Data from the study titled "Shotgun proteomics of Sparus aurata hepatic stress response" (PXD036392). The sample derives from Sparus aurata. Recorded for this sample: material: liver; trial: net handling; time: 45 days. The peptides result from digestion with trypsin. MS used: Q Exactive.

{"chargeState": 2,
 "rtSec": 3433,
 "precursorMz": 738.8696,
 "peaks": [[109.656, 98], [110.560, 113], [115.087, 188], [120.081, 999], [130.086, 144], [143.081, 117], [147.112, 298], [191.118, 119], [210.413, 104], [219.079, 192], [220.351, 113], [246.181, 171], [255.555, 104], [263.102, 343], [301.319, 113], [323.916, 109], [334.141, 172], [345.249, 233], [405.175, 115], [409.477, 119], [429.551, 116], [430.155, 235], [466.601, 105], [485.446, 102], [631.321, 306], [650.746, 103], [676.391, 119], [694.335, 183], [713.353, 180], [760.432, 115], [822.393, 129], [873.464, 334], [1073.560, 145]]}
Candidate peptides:
  AAFDAQDDQAVVVK	0.90
Modifications: none
Chemical formula: C64H101N17O23
Monoisotopic mass: 1475.7256 Da
Intensity explained: 55%
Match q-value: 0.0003
Stretches of unproven order: F3-D4, A5-Q6, D7-V11
Annotation:
115.087: a2
120.081: imm. F
130.086: y1-NH3
143.081: b2
147.112: y1
246.181: y2
263.102: int. FD
334.141: int. AFD
345.249: y3
405.175: b4
430.155: int. DAQD
873.464: y8